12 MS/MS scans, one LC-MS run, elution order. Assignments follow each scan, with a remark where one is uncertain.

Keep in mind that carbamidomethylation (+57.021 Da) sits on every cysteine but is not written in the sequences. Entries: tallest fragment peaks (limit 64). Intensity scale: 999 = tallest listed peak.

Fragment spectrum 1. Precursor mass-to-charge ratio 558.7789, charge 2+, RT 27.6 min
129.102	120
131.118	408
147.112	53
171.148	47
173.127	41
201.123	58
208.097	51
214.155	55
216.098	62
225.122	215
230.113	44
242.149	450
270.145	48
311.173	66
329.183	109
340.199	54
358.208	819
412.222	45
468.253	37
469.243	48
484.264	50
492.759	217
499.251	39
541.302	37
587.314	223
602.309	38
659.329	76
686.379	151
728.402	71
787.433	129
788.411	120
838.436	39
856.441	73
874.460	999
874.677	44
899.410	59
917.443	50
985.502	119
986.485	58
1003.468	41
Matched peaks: y_1 (147.112); y_6 (602.309); y_7 (659.329); y_10 (1003.468); b_2 (201.123); b_3 (329.183); y_1-H2O (129.102); y_9-NH3 (899.410); b_3-H2O (311.173); a_2 (173.127)
Top hit: ISQEGPGDSVK
Chance of being right: 90%
Precursor error: -2.3 ppm
Intensity explained: 12%
Residues whose order the peaks leave open: P6-V10

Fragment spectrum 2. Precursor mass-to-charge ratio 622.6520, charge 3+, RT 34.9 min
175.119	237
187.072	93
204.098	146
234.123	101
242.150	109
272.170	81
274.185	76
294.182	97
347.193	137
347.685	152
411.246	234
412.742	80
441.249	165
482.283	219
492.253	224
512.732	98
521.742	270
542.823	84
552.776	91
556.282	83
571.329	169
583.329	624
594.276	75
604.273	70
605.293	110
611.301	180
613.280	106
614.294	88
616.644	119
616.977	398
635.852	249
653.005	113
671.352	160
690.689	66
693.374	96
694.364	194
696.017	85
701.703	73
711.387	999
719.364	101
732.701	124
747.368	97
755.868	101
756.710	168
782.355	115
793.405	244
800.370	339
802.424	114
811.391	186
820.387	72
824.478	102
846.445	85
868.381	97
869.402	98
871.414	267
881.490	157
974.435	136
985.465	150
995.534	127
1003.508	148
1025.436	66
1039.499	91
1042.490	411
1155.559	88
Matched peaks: y_1 (175.119); y_2 (274.185); y_3 (411.246); y_4 (482.283); y_5 (583.329); y_6 (711.387); y_7 (824.478); y_7(2+) (412.742); y_8 (881.490); y_8(2+) (441.249); y_9 (995.534); y_14(2+) (755.868); b_7 (800.370); b_8 (871.414); b_9 (985.465); b_10 (1042.490); b_10(2+) (521.742); b_11 (1155.559); y_6-H2O (693.374); y_6-NH3 (694.364); y_6-H2O(2+) (347.193); y_6-NH3(2+) (347.685); b_7-H2O (782.355); b_10-H2O(2+) (512.732); prec-H2O(3+) (616.644); prec-NH3(3+) (616.977); int(LQ) (242.150)
Top hit: KVQAEDEANGLQTAHVR
Chance of being right: 99%
Precursor error: -2.7 ppm
Intensity explained: 58%
Residues whose order the peaks leave open: K1-Q3, A4-E7

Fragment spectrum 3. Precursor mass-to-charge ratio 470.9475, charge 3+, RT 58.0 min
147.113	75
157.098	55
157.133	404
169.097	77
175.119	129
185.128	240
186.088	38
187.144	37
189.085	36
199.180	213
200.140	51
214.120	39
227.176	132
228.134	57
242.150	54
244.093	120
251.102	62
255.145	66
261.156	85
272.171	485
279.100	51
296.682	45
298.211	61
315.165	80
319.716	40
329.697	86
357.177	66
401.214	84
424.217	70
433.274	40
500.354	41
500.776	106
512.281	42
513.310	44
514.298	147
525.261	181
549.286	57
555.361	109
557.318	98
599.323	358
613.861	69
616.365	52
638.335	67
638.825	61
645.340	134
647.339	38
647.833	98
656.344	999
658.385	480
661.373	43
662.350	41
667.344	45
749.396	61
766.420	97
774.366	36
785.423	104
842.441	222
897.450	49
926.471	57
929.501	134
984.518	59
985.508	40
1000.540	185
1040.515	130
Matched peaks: y_1 (147.113); y_4 (433.274); y_6 (658.385); y_6(2+) (329.697); y_9 (929.501); y_10 (1000.540); y_10(2+) (500.776); y_11(2+) (557.318); y_12(2+) (613.861); b_2 (185.128); b_3 (298.211); y_5-H2O(2+) (272.171); a_2 (157.133); int(LAG) (242.150); int(AGD) (244.093); int(LAGD) (357.177); int(PQTGK) (512.281)
Top hit: ALLLAGDVPQTGKK
Chance of being right: 99%
Precursor error: -2.5 ppm
Intensity explained: 36%
Protein's organism: Cricetulus griseus
Residues whose order the peaks leave open: A1-L2, G6-V8, P9-Q10, T11-K13

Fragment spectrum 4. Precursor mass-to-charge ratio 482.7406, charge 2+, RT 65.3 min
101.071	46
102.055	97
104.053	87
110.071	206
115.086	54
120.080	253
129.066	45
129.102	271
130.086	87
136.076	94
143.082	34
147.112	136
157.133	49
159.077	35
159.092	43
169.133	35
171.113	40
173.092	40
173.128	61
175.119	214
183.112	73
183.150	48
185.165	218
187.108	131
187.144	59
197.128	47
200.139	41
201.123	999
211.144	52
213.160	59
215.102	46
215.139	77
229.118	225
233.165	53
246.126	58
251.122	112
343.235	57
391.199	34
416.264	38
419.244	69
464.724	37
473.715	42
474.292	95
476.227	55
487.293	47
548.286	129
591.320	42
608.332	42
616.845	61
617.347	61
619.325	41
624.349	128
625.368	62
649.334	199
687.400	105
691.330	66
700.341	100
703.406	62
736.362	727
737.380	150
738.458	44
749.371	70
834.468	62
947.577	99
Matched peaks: y_1 (175.119); y_3 (419.244); y_4 (548.286); y_5 (649.334); y_6 (736.362); b_2 (229.118); a_2 (201.123); immonium E (102.055); immonium M (104.053)
Top hit: DLSTEMIR
Chance of being right: 98%
Precursor error: -3.0 ppm
Intensity explained: 40%
Residues whose order the peaks leave open: D1-L2, M6-I7

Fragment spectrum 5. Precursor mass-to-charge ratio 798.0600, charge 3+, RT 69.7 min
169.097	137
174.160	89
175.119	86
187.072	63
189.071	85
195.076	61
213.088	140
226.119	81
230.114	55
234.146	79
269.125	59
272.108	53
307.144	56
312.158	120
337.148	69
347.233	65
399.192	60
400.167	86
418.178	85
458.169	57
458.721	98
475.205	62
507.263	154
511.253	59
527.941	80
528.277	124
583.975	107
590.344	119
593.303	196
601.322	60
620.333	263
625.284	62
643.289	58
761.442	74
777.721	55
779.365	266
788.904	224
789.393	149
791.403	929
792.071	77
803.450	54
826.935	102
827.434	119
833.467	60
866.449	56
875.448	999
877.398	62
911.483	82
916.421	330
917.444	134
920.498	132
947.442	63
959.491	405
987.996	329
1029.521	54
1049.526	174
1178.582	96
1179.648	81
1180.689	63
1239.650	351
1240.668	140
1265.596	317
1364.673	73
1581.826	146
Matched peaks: y_1 (175.119); y_5 (593.303); y_7 (779.365); y_8 (916.421); y_8(2+) (458.721); y_9 (1029.521); y_11 (1239.650); y_11(2+) (620.333); y_15 (1581.826); y_15(2+) (791.403); y_16(2+) (826.935); y_17(2+) (875.448); y_19(2+) (959.491); y_20(2+) (987.996); b_2 (189.071); b_4 (418.178); b_5 (475.205); b_7 (643.289); y_17-H2O(2+) (866.449); b_3-H2O (272.108); b_4-H2O (400.167); b_5-NH3 (458.169); b_7-H2O (625.284); prec-H2O(3+) (792.071); int(PA) (169.097); int(GE) (187.072); int(GPA) (226.119); int(TQ) (230.114); int(PAPSSA) (511.253); y_16(2+) isotope (827.434)
Top hit: MGTQGPAPAPSSAPLIHGEPSSFR
Chance of being right: 99%
Precursor error: -2.5 ppm
Intensity explained: 62%
Residues whose order the peaks leave open: M1-G2, T3-Q4, P6-A7, P10-A13, P14-L15, G18-E19, P20-F23
Probable second peptide in the scan: ETVSEESNVLCLSK, 2+, precursor 797.88. Ions: y_2 (234.146); y_3 (347.233); y_4 (507.263); y_9 (1049.526); y_10 (1178.582); y_12 (1364.673)

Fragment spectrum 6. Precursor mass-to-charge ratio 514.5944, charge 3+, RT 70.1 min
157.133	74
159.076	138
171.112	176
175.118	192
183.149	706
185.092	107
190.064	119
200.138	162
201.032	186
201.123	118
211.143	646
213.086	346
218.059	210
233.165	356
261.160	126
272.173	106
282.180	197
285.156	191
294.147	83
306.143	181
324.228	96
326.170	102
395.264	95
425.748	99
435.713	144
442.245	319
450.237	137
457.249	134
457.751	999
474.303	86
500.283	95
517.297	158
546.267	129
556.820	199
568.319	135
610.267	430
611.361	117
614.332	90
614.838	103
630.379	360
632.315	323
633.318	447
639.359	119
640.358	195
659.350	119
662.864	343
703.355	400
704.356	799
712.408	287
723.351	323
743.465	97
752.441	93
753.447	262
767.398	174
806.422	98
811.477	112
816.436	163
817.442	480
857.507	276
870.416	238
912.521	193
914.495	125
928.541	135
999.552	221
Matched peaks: y_1 (175.118); y_4 (474.303); y_5 (611.361); y_6 (712.408); y_7 (811.477); y_8 (912.521); y_9 (999.552); y_9(2+) (500.283); y_10(2+) (556.820); y_11(2+) (614.332); y_12(2+) (662.864); y_12(3+) (442.245); b_2 (218.059); a_2 (190.064); y_11(2+) isotope (614.838)
Top hit: GCPDLSTVTHSIVR
Chance of being right: 99%
Precursor error: -3.5 ppm
Intensity explained: 19%
Protein's organism: Cricetulus griseus
Residues whose order the peaks leave open: G1-C2, S11-V13
Probable second peptide in the scan: VANIIAEVAK, 2+, precursor 514.31. Ions: b_2 (171.112); b_3 (285.156); y_5 (517.297); y_6 (630.379); y_7 (743.465); y_8 (857.507); y_9 (928.541)

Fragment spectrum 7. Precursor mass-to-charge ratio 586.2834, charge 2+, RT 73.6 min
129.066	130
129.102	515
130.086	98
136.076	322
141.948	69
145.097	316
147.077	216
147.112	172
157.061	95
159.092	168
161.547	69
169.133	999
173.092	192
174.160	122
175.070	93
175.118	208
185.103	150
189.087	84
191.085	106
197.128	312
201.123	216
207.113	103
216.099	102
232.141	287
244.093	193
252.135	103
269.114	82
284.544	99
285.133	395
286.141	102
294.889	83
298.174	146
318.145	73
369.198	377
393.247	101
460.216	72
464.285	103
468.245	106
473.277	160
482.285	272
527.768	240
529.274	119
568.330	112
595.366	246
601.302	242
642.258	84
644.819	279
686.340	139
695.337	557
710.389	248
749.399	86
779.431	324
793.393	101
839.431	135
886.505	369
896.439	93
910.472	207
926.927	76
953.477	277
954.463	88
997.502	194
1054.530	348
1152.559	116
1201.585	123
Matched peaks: y_1 (147.112); y_3 (393.247); y_4 (464.285); y_7 (779.431); y_8 (910.472); y_9 (997.502); b_2 (175.070); y_1-H2O (129.102); y_1-NH3 (130.086); b_2-H2O (157.061); b_3-H2O (244.093); a_2 (147.077)
Top hit: SSSMDSLAFVK
Chance of being right: 90%
Precursor error: -5.8 ppm
Intensity explained: 19%
Protein's organism: Cricetulus griseus
Residues whose order the peaks leave open: D5-L7, F9-V10
Probable second peptide in the scan: ATPVTSFTNEDLLHGR, 3+, precursor 586.63. Ions: b_2 (173.092); y_1 (175.118); y_2 (232.141); y_3 (369.198); y_4 (482.285); y_5 (595.366); y_6 (710.389); y_7 (839.431); y_8 (953.477); y_9 (1054.530); y_10 (1201.585)

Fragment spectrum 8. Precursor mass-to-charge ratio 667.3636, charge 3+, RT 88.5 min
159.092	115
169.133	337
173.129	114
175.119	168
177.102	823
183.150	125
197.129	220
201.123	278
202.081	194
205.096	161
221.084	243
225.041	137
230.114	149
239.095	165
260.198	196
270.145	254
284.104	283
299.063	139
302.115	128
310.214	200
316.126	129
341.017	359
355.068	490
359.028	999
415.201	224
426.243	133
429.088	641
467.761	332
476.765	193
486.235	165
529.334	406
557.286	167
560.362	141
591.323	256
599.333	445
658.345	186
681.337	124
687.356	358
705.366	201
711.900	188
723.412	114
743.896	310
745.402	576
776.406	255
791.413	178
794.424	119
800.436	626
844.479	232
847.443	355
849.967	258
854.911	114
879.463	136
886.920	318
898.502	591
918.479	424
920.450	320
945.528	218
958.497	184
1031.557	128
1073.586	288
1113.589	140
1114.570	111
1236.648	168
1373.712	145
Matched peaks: y_2 (260.198); y_5 (529.334); y_7 (745.402); y_8 (844.479); y_9 (945.528); y_10 (1073.586); y_11 (1236.648); y_12 (1373.712); y_12(2+) (687.356); y_13(2+) (743.896); y_14(2+) (800.436); y_15(2+) (849.967); y_16(2+) (898.502); y_16(3+) (599.333); b_2 (205.096); b_14-NH3(2+) (776.406); b_17-H2O(2+) (918.479); a_2 (177.102); int(PAT) (270.145); int(PVL) (310.214)
Top hit: GFPVLLHYQTVSEPATIK
Chance of being right: 99%
Precursor error: -4.4 ppm
Intensity explained: 41%
Residues whose order the peaks leave open: G1-F2, S12-E13, P14-T16, I17-K18

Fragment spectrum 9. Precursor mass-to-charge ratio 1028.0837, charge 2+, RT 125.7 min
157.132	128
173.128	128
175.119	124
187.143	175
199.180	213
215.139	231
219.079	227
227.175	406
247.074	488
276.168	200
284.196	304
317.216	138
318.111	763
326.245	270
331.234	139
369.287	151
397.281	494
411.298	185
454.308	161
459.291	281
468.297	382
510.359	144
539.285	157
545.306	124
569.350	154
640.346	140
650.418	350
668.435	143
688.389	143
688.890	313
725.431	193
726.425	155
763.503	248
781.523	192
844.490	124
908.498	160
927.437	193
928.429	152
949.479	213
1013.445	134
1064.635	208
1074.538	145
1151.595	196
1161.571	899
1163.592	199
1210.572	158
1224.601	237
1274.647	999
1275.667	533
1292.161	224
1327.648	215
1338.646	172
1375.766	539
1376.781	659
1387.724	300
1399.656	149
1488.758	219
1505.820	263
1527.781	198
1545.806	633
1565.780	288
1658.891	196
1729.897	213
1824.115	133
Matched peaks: y_3 (331.234); y_4 (459.291); y_8 (844.490); y_10 (1074.538); y_11 (1161.571); y_12 (1274.647); y_13 (1387.724); y_15 (1545.806); y_16 (1658.891); b_2 (227.175); b_3 (326.245); b_4 (397.281); b_5 (510.359); b_7 (668.435); b_8 (781.523); y_15-H2O (1527.781); b_7-H2O (650.418); b_8-H2O (763.503); a_2 (199.180); a_4 (369.287); int(LVA) (284.196)
Top hit: LLVALGTLISDDSNAIQLAK
Chance of being right: 99%
Precursor error: -4.6 ppm
Intensity explained: 40%
Protein's organism: Cricetulus griseus
Residues whose order the peaks leave open: G6-T7, S13-I16, L18-K20

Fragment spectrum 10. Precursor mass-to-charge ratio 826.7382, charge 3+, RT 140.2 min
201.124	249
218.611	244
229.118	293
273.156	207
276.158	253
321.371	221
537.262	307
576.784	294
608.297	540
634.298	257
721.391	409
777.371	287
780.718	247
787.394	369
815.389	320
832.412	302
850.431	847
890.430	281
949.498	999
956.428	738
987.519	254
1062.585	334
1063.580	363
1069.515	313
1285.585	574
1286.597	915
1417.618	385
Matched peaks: y_2 (276.158); y_4 (537.262); y_5 (608.297); y_6 (721.391); y_7 (850.431); y_8 (949.498); y_9 (1062.585); b_9 (956.428); b_10 (1069.515); b_12 (1285.585); y_7-H2O (832.412); int(DI-CO) (201.124); int(DI) (229.118); y_9 isotope (1063.580)
Top hit: APQETLNSDITDMLVELANFEK
Chance of being right: 90%
Precursor error: -2.7 ppm
Intensity explained: 60%
Protein's organism: Cricetulus griseus
Residues whose order the peaks leave open: A1-D9, T11-D12, N19-F20, E21-K22

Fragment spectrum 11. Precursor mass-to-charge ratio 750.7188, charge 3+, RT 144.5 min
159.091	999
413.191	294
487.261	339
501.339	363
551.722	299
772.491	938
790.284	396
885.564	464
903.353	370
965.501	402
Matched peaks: y_4 (501.339); y_7 (772.491); y_8 (885.564); b_8 (903.353); immonium W (159.091)
Top hit: TEDIAEEDLYWLSALLQLK
Chance of being right: 60%
Competing matches: something else, probability 40%

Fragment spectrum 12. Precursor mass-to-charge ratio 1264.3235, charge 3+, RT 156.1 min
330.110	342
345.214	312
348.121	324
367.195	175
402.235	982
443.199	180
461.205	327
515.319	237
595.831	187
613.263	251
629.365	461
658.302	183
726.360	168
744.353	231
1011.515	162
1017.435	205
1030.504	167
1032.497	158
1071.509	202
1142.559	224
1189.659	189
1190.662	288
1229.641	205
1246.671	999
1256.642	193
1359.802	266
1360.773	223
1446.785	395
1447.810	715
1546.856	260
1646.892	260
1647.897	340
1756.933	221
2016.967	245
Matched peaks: y_3 (345.214); y_4 (402.235); y_5 (515.319); y_6 (629.365); y_11 (1189.659); y_12 (1246.671); y_14 (1446.785); y_16 (1646.892); b_3 (348.121); b_4 (461.205); b_18 (2016.967); y_12-NH3 (1229.641); y_17-H2O (1756.933); b_3-H2O (330.110); b_4-H2O (443.199); b_7-H2O (744.353); y_16 isotope (1647.897)
Top hit: DMTLSTIASEQEIIEELIQTVSLGGNYLLNIGPTK
Chance of being right: 90%
Precursor error: -2.9 ppm
Intensity explained: 61%
Protein's organism: Cricetulus griseus
Residues whose order the peaks leave open: D1-T3, S5-I18, T20-V21, S22-L23, G25-L29, P33-K35

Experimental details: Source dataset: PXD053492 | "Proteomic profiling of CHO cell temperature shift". Source organism: Cricetulus griseus. Cells were lysed in RIPA buffer with sonication, then digested with trypsin by semi-automated SP3. Peptides were separated by nano C18 reversed-phase LC with a 150 min gradient and analysed by Orbitrap DDA (top 20 HCD) in positive mode. Enzyme used for proteolysis: trypsin. Fragmentation was carried out by HCD, with Orbitrap Eclipse as the instrument.